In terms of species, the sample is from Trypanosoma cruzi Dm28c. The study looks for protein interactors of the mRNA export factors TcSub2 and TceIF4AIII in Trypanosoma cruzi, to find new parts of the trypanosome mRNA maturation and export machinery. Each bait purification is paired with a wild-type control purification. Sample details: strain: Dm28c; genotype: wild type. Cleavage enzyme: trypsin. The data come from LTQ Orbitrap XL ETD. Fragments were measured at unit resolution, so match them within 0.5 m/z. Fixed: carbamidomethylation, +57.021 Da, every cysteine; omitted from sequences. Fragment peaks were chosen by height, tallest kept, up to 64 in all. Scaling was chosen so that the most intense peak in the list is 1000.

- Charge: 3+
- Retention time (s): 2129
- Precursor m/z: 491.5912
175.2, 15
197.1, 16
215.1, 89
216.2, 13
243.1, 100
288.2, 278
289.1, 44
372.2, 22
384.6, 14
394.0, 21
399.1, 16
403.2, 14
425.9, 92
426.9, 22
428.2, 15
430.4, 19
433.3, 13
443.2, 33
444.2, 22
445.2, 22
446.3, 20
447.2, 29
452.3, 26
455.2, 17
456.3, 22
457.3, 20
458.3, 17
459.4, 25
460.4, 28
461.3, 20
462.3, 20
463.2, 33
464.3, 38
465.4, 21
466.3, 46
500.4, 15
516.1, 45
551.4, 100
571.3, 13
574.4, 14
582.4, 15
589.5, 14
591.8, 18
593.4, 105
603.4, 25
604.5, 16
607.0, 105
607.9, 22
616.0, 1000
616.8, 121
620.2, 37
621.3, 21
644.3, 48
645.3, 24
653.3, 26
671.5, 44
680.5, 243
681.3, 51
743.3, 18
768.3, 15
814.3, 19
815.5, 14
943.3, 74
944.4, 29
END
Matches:
1) LEEAVAEKEADLR (almost certain, 99%)
Formula: C62H105N17O24; Calculated monoisotopic mass: 1471.7518 Da; Error: -0.0 ppm; Explained intensity: 61%; Bonds covered: 7 of 12; From protein: C2 domain-containing protein (TCDM_11424, V5B4V3); Neutral mass: 1471.752 Da; Order not fixed by the main ion series: A6-K8, E9-D11, L12-R13
Fragment annotation: y11(2+) 616.0, y2 288.2, y12(2+) 680.5, y11-H2O(2+) 607.0, b11(2+) 593.4, b2 243.1, y10(2+) 551.4, a2 215.1, y8(2+) 466.3, b4 443.2, y5 603.4, y4-H2O 456.3, b3 372.2